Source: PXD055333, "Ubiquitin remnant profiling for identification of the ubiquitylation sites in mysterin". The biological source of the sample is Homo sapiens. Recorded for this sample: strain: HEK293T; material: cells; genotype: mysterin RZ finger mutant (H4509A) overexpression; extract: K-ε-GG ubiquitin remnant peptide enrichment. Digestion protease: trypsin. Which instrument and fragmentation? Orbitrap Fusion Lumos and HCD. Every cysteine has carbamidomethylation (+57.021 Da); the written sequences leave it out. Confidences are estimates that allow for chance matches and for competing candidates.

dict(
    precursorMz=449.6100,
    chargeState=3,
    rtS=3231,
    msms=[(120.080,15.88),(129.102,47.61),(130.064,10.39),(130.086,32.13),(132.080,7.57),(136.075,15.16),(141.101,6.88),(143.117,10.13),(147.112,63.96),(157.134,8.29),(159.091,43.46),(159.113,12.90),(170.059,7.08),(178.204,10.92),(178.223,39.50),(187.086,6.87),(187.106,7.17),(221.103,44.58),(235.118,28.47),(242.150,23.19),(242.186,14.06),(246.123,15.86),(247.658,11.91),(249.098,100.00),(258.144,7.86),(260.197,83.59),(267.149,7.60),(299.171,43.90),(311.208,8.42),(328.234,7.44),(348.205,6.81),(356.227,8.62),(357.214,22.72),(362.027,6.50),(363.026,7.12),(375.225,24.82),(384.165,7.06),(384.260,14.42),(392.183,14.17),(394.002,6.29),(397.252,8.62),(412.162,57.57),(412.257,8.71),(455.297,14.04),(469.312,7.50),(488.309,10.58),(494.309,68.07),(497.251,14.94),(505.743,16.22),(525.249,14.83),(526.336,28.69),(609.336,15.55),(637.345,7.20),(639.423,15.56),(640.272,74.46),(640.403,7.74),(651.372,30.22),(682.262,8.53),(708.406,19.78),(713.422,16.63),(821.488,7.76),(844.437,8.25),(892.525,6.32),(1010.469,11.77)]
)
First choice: K[GG]LVAIVDPHIK
Conf.: confident, 99%
Modifications: a diglycine remnant of ubiquitin on K1; Formula: C62H107N17O16; Monoisotopic mass: 1345.8082 Da; Mass error: +0.0 ppm; Explained intensity: 35%; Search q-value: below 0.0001; Protein: Neutral alpha-glucosidase AB (GANAB, Q14697); Residues: 462-472; Taxon: Homo sapiens; Precursor neutral mass: 1345.808 Da
Explained peaks:
- y(1)-H2O, 129.10
- y(1)-NH3, 130.09
- y(1), 147.11
- y(2)-H2O, 242.19
- y(4) 2+, 247.66
- y(2), 260.20
- b(5)-H2O 2+, 311.21
- a(2), 328.23
- int. PHI, 348.21
- b(2), 356.23
- y(3), 397.25
- b(3), 455.30
- y(4), 494.31
- b(4), 526.34
- y(5), 609.34
- b(5), 639.42
- y(6), 708.41
- y(7), 821.49
- y(8), 892.53